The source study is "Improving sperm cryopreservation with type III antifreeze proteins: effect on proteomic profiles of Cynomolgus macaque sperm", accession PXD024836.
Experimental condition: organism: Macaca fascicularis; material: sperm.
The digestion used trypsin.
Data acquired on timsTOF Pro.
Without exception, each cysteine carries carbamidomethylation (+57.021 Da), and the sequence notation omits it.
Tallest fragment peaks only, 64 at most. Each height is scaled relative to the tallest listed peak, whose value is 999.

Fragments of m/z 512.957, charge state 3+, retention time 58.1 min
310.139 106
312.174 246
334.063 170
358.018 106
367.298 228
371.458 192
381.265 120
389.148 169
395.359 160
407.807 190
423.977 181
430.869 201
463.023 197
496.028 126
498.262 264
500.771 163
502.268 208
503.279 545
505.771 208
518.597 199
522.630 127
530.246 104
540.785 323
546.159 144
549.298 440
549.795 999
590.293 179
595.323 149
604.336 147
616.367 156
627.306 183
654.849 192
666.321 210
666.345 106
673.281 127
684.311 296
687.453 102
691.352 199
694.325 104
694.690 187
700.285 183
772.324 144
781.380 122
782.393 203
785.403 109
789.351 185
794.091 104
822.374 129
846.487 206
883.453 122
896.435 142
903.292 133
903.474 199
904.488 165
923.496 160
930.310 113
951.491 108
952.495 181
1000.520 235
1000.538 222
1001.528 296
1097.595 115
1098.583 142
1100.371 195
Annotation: 503.279 -> y5 | 616.367 -> y6 +L | 903.474 -> y9 +GT(-18.01)F | 1000.538 -> y10 +P | 500.771 -> y10^2+ | 1097.595 -> y11 +P | 549.298 -> y11^2+ | 540.785 -> y11-NH3^2+ | 904.488 -> b9-NH3
Possible peptides: {"VILNPPGT(-18.01)FLEGVAK": "low"}